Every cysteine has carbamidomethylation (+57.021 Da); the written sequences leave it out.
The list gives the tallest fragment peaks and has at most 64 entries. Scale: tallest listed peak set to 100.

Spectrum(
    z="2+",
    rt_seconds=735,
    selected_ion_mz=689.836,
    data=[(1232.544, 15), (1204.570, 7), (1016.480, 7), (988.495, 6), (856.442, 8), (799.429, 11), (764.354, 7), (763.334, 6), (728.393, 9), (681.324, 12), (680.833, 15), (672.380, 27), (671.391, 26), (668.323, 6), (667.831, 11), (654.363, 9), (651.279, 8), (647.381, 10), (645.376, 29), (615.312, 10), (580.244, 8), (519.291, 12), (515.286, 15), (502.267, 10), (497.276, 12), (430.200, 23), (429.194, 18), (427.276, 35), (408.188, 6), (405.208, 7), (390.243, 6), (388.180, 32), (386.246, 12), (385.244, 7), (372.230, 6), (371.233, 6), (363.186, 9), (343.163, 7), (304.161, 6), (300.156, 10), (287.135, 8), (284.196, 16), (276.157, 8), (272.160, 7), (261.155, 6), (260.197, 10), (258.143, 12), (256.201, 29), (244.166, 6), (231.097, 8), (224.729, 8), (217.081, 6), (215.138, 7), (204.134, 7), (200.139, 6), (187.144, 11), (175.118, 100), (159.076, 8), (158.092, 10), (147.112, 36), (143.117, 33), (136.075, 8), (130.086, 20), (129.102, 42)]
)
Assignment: TIRDEIAGCSEK
How sure: secure
Modified residues: only the fixed ones
Formula: C55H95N17O22S
Matched intensity: 31%
Bond coverage: 8 of 11
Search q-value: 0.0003
Precursor neutral mass: 1377.657 Da
Residues the ladder does not order: T1-I2, R3-E5
Peak annotations: y1 +K at 147.112; y2 +E at 276.157; y3 +S at 363.186; y5 +GC at 580.244; y6 +A at 651.279; y7 +I at 764.354; b2 +TI at 215.138; b5 +RDE at 615.312; b6 +I at 728.393; b7 +A at 799.429; b8 +G at 856.442; b9 +C at 1016.480; b11 +SE at 1232.544; y1-H2O at 129.102; y1-NH3 at 130.086; y2-H2O at 258.143; a2 at 187.144; p-H2O^2 at 680.833; p-NH3^2 at 681.324; internal-DEIA at 429.194

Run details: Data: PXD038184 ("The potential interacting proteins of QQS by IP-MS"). Biological source: Arabidopsis thaliana. Sample details: material: anthers; time: flower stage 12-15; extract: immunoprecipitate. Protein cleavage by trypsin. Peptides were fragmented with HCD and the spectra were recorded on LTQ.